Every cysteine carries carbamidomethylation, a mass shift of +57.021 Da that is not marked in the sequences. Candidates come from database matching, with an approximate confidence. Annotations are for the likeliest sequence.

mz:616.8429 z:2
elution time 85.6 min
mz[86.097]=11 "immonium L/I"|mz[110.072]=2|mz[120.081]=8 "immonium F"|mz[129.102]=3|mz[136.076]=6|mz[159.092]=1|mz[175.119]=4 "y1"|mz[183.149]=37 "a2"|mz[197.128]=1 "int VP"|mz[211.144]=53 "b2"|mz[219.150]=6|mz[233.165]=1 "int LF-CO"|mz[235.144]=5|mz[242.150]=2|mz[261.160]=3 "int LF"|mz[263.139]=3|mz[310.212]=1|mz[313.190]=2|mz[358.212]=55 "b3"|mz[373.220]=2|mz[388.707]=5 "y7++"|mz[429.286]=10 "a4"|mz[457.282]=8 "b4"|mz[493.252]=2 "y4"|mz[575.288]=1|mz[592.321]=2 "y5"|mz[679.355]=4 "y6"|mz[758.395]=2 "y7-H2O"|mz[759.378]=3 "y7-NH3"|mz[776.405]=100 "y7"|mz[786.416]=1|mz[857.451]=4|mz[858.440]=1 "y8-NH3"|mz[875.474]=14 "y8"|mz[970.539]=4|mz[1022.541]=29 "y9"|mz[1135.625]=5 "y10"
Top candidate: PLFVPSVGNFR
P(correct): 0.99
Other contenders: none in contention
Modifications: none
Elemental formula: C59H89N15O14
Calculated mass: 1231.6713 Da
Precursor error: -0.1 ppm
Matched intensity: 89%
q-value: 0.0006
Neutral mass: 1231.671 Da
Order taken from the database: G8-F10

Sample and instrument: Sample source (organism): Methylocystis hydrogenophila. Cell pellets lysed by sonication in 2% sodium deoxycholate with TCEP at 95 °C, alkylated with iodoacetamide, digested with LysC and trypsin, SDC removed with TFA, C18 desalted; label-free LC-MS/MS on Q Exactive. Protease used: trypsin. What were the spectra measured on? Q Exactive.